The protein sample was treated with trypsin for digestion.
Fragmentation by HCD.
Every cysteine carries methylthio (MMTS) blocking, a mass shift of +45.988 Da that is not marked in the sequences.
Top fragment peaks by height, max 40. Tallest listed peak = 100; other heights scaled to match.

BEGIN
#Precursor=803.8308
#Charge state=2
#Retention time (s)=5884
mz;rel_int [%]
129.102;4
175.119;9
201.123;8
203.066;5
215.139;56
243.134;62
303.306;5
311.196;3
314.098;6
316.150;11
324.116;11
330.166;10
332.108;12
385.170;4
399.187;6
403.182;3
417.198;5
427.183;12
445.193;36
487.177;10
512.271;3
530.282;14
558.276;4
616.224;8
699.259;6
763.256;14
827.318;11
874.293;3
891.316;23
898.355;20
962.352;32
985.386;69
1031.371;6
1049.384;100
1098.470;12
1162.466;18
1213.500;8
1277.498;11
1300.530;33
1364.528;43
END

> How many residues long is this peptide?
Residues: 13.

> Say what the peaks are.
y_1 +R = 175.119, y_2 +C = 324.116, y_3 +Y = 487.177, y_4 +E = 616.224, y_5 +M[+15.9949] = 763.256, y_6 +Q = 891.316, y_7 +A = 962.352, y_8 +S = 1049.384, y_9 +I = 1162.466, y_10 +D = 1277.498, y_11 +S = 1364.528, b_2 +LE = 243.134, b_3 +S = 330.166, b_4 +D = 445.193, b_5 +I = 558.276, y_5-64 = 699.259, y_6-64 = 827.318, y_6-17 = 874.293, y_7-64 = 898.355, y_8-64 = 985.386, y_8-18 = 1031.371, y_9-64 = 1098.470, y_10-64 = 1213.500, y_11-64 = 1300.530, b_4-18 = 427.183, a_2 = 215.139, a_4 = 417.198, a_5 = 530.282, int(IS) = 201.123, int(SD) = 203.066, int(ESD-18) = 314.098, int(SDI) = 316.150, int(ESD) = 332.108, int(SDIS) = 403.182

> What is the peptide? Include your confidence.
LESDISAQM[+15.9949]EYCR
Confidence: secure, 99%

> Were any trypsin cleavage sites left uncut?
Zero missed sites.